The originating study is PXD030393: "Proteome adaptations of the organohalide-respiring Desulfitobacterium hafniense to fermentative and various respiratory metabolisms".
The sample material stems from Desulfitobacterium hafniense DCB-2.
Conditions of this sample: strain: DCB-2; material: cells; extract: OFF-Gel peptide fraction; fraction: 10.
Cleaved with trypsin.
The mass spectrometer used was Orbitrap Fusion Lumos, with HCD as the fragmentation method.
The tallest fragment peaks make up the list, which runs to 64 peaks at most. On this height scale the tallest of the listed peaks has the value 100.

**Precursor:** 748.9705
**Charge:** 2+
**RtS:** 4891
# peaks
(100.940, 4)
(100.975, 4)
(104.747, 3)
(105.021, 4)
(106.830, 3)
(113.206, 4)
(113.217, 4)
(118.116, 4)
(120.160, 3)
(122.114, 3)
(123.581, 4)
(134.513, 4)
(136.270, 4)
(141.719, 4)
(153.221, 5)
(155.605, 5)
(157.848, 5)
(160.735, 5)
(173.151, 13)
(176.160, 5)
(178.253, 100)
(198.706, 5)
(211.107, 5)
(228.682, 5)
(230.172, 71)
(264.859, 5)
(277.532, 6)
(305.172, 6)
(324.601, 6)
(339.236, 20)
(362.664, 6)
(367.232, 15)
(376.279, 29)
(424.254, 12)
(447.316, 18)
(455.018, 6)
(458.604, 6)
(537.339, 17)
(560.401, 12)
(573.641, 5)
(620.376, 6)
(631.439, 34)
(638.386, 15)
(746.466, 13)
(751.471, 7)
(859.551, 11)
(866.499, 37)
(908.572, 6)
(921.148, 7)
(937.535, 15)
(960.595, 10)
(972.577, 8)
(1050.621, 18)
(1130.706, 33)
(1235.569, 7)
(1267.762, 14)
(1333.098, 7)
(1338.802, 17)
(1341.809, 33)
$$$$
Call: (tmt)-HGLTIDALAK(tmt) [99%]
Modifications: a TMT 6/10/11-plex tag on the N-terminus and a TMT 6/10/11-plex tag on K10; Bond coverage: 9 of 9; From protein: Peptidoglycan-binding LysM (Dhaf_2242, B8FSR2); Measured neutral mass: 1495.926 Da
Interpreted peaks:
230.172 cleaved tag
339.236 a_1
367.232 b_1
376.279 y_1
424.254 b_2
447.316 y_2
537.339 b_3
560.401 y_3
620.376 b_4-18
631.439 y_4
638.386 b_4
746.466 y_5
751.471 b_5
859.551 y_6
866.499 b_6
937.535 b_7
960.595 y_7
1050.621 b_8
1130.706 y_9